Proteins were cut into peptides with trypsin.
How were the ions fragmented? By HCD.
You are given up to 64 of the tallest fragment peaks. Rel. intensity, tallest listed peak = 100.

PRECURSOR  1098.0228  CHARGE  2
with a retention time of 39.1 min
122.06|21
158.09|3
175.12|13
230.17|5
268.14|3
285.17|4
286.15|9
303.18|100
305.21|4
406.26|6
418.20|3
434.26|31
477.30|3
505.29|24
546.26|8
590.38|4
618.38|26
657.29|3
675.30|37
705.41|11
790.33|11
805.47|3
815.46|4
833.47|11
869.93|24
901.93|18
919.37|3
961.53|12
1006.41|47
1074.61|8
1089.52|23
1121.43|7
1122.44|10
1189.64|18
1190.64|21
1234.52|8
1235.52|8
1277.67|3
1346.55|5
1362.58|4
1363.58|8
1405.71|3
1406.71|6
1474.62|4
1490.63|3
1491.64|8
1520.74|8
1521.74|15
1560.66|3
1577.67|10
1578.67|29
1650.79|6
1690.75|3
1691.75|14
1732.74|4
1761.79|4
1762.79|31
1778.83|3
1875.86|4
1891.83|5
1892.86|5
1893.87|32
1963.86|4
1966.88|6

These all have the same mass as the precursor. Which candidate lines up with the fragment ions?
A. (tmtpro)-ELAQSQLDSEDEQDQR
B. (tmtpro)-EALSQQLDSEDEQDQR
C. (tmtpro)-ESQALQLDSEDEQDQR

B; (tmtpro)-EALSQQLDSEDEQDQR. Matched ions (b and y): 22 for A, 26 for B and 20 for C.

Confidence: confident, 99%
Ions assigned: 158.09 -> y1-NH3+, 175.12 -> y1+, 285.17 -> y2-H2O+, 286.15 -> y2-NH3+, 303.18 -> y2+, 305.21 -> cleaved tag, 406.26 -> a1+, 418.20 -> y3+, 434.26 -> b1+, 477.30 -> a2+, 505.29 -> b2+, 546.26 -> y4+, 590.38 -> a3+, 618.38 -> b3+, 657.29 -> y5-H2O+, 675.30 -> y5+, 705.41 -> b4+, 790.33 -> y6+, 805.47 -> a5+, 815.46 -> b5-H2O+, 833.47 -> b5+, 919.37 -> y7+, 961.53 -> b6+, 1006.41 -> y8+, 1074.61 -> b7+, 1089.52 -> precursor-NH3++, 1121.43 -> y9+, 1122.44 -> y9+ isotope, 1189.64 -> b8+, 1190.64 -> b8+ isotope, 1234.52 -> y10+, 1235.52 -> y10+ isotope, 1362.58 -> y11+, 1405.71 -> b10+, 1490.63 -> y12+, 1520.74 -> b11+, 1577.67 -> y13+, 1690.75 -> y14+, 1761.79 -> y15+, 1875.86 -> b14-NH3+, 1892.86 -> b14+